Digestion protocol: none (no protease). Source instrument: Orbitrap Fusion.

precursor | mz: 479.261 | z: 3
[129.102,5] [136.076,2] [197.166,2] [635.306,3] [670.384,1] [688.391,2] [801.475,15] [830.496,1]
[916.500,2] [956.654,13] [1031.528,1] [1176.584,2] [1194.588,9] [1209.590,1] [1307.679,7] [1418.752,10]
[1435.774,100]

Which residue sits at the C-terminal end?
Leucine or isoleucine (L/I).

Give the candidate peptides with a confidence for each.
* KIYDDHRKFTL | 99%

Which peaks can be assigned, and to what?
1435.774 [p]; 801.475 [y(6)]; 1194.588 [y(9)]; 1307.679 [y(10)]; 635.306 [b(5)]; 136.076 [imm Y]; 916.500 [y(7)]; 1176.584 [y(9)-H2O]; 1031.528 [y(8)]